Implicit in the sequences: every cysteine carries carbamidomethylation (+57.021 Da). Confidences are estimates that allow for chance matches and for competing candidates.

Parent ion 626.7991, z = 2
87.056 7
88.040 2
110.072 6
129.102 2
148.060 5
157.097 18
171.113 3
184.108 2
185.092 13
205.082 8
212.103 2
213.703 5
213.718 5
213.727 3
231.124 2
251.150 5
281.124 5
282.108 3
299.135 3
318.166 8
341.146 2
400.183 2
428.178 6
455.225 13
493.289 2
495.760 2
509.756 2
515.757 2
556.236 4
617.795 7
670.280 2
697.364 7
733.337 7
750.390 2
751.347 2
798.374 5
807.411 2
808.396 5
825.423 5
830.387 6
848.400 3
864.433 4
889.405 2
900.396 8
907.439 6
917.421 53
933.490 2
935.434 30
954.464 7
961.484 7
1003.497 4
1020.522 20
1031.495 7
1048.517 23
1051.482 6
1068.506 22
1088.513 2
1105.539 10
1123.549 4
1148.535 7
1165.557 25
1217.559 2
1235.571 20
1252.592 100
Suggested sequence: SPNEQNKHIGE
Confidence in the match: 99%
Modifications: none
Calculated monoisotopic mass: 1251.5844 Da
Matched intensity: 83%
Backbone bonds with an ion: 10 of 10
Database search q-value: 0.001
Protein match: Glutamyl endopeptidase (sspA, P0C1U8)
Protein positions: 168-178
Protein's organism: Staphylococcus aureus
Cleavage: one end was not made by the enzyme
Fragment ions: 87.056 N immonium; 110.072 H immonium; 148.060 y1; 157.097 a2; 171.113 IG internal; 184.108 PN-CO internal; 185.092 b2; 205.082 y2; 212.103 PN internal; 251.150 HI internal; 281.124 b3-H2O; 282.108 b3-NH3; 299.135 b3; 318.166 y3; 341.146 PNE internal; 400.183 a4; 428.178 b4; 455.225 y4; 493.289 NKHI internal; 515.757 b9-H2O++; 556.236 b5; 617.795 p-H2O++; 670.280 b6; 697.364 y6; 798.374 b7; 807.411 y7-H2O; 808.396 y7-NH3; 825.423 y7; 907.439 a8; 917.421 b8-H2O; 935.434 b8; 954.464 y8; 1020.522 a9; 1031.495 b9-NH3; 1048.517 b9; 1051.482 y9-NH3; 1068.506 y9; 1088.513 b10-NH3; 1105.539 b10; 1148.535 y10-NH3; 1165.557 y10; 1252.592 p

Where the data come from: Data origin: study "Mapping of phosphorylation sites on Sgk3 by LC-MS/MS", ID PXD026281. In terms of species, the sample is from Homo sapiens. Experimental condition: strain: Sf9 insect cells (expression host); material: purified recombinant Sgk3 protein; extract: GluC digest. Peptides were generated by digestion with Glu-C. Spectra from Q Exactive. Peaks come from MaxQuant's processed lists, in which most multiply charged fragments are given as 1+.